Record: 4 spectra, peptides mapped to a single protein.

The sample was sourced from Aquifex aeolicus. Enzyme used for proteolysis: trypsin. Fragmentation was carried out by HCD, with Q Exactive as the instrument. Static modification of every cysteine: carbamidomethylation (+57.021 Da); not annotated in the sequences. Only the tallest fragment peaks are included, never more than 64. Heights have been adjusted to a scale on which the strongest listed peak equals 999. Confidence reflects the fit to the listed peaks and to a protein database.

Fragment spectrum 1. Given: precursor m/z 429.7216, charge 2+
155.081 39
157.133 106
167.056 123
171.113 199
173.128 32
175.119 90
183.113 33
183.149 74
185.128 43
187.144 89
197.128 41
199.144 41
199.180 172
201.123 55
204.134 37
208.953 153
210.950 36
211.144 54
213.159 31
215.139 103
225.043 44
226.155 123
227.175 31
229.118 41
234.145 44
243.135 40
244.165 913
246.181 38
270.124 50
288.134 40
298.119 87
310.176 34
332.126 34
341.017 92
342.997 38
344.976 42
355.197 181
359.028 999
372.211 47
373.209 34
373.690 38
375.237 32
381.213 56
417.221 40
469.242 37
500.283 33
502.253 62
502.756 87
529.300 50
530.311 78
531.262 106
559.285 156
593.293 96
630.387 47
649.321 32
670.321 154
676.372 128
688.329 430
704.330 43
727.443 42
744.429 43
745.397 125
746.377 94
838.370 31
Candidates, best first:
#1 GIEWEPK: high, 95%
Peak labels:
* 244.165 = y2
* 373.209 = y3
* 559.285 = y4
* 688.329 = y5
* 171.113 = b2
* 226.155 = y2-H2O
* 355.197 = y3-H2O
* 670.321 = y5-H2O

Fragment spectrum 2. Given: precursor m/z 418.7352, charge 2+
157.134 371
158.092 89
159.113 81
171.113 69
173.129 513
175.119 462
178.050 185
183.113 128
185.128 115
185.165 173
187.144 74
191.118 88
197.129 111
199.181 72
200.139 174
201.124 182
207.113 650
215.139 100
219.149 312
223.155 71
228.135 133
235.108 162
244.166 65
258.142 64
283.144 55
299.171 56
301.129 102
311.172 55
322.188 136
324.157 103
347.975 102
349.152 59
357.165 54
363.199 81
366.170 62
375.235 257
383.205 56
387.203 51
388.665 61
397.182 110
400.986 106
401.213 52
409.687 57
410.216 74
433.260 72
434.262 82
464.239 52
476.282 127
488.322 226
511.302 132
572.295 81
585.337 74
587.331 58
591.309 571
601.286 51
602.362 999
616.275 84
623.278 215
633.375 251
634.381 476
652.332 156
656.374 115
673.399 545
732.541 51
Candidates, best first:
#1 YANLSLR: very high, 98%
Peak labels:
* 175.119 = y1
* 375.235 = y3
* 488.322 = y4
* 602.362 = y5
* 673.399 = y6
* 235.108 = b2
* 349.152 = b3
* 158.092 = y1-NH3
* 585.337 = y5-NH3
* 656.374 = y6-NH3
* 207.113 = a2
* 299.171 = internal-ANL

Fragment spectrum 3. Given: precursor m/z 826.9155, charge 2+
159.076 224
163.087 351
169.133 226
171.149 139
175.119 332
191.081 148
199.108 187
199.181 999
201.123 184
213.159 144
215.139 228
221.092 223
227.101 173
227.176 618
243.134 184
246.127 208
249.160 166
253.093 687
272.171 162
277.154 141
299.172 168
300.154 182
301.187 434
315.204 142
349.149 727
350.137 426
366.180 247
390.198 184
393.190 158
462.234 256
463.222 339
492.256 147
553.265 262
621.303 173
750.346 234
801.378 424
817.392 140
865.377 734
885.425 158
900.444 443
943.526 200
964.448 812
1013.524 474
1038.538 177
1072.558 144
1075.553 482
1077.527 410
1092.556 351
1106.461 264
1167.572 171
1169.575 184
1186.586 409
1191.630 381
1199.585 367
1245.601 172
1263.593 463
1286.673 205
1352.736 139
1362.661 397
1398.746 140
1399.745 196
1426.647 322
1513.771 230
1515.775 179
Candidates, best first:
#1 LLYGEIVDEEVAM[Oxidation]R: very high, 99%
Peak labels:
* 175.119 = y1
* 393.190 = y3
* 492.256 = y4
* 621.303 = y5
* 750.346 = y6
* 865.377 = y7
* 964.448 = y8
* 1077.527 = y9
* 1263.593 = y11
* 1426.647 = y12
* 227.176 = b2
* 801.378 = y7-CH4SO
* 900.444 = y8-CH4SO
* 1013.524 = y9-CH4SO
* 1199.585 = y11-CH4SO
* 1362.661 = y12-CH4SO
* 199.181 = a2
* 300.154 = internal-GEI
* 350.137 = internal-YGE
* 463.222 = internal-LYGE

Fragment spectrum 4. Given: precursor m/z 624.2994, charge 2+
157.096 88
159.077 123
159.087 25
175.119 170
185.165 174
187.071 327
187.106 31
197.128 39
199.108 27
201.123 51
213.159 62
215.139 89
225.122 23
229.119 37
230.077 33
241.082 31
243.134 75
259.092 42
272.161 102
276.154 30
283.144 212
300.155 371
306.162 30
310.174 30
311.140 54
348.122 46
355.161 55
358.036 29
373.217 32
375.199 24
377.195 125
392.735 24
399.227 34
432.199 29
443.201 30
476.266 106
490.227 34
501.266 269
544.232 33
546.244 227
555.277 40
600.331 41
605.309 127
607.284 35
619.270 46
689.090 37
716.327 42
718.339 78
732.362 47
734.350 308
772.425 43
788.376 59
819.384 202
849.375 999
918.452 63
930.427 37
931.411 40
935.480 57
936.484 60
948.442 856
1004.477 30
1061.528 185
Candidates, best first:
#1 GEIVDEEVAMR: very high, 99%
Peak labels:
* 175.119 = y1
* 306.162 = y2
* 377.195 = y3
* 476.266 = y4
* 605.309 = y5
* 734.350 = y6
* 849.375 = y7
* 948.442 = y8
* 1061.528 = y9
* 187.071 = b2
* 300.155 = b3
* 399.227 = b4
* 930.427 = y8-H2O
* 931.411 = y8-NH3
* 159.077 = a2
* 272.161 = a3
* 185.165 = internal-IV-CO
* 201.123 = internal-EV-CO
* 213.159 = internal-IV
* 215.139 = internal-EI-CO
* 225.122 = internal-EI-H2O
* 229.119 = internal-EV
* 241.082 = internal-EE-H2O
* 243.134 = internal-EI
* 259.092 = internal-EE

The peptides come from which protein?
2-oxoglutarate:ferredoxin oxidoreductase (aq_1166, O67228).

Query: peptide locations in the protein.
LLYGEIVDEEVAMR (38-51), GEIVDEEVAMR (41-51), YANLSLR (143-149), GIEWEPK (198-204).

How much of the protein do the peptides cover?
11% of the protein: 28 of 244 residues.